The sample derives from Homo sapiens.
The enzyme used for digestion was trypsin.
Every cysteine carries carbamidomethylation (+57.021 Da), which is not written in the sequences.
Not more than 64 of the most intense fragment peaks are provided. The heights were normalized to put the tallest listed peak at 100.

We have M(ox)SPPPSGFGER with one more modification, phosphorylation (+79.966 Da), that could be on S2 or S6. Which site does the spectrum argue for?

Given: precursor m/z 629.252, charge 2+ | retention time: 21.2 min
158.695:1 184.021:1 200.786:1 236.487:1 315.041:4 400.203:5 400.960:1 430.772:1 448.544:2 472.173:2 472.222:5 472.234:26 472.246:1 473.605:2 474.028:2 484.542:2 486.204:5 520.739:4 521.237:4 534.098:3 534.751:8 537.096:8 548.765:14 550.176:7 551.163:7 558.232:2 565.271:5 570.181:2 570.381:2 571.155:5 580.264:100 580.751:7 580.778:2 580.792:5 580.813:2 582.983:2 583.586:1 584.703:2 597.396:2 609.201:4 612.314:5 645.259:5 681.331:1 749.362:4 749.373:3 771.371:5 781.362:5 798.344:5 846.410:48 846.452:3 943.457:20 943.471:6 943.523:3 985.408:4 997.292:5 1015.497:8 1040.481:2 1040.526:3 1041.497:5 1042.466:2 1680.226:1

For y9^2 at 472.234, y8 at 846.410 and y9 at 943.457, S2 gives a match and placement on S6 gives none. The site is S2, and the peptide is written M(ox)S(ph)PPPSGFGER.

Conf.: 0.99
Labelled peaks:
315.041  b2
472.234  y9^2
565.271  y5
580.264  p-H3PO4^2
749.362  y7
846.410  y8
943.457  y9
985.408  b10-H3PO4